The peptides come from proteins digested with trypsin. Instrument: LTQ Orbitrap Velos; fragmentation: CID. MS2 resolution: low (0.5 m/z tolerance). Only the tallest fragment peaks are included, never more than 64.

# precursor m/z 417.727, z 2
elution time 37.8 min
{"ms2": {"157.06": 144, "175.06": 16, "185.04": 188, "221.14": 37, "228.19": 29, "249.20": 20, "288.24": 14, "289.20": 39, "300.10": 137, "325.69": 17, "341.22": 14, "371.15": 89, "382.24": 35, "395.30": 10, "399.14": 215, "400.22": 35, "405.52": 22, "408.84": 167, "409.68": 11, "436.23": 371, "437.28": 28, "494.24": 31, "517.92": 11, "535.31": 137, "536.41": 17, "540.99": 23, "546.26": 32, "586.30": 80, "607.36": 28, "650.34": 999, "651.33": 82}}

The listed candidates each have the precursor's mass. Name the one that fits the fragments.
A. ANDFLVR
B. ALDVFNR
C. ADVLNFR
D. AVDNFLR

B; ALDVFNR.

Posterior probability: 0.99
Peak assignments: 157.06 y1-H2O+ or a2+, 175.06 y1+, 185.04 b2+, 289.20 y2+, 300.10 b3+, 399.14 b4+, 400.22 b4+ M+1, 408.84 prec-H2O++, 436.23 y3+, 437.28 y3+ M+1, 535.31 y4+, 536.41 y4+ M+1, 546.26 b5+, 650.34 y5+, 651.33 y5+ M+1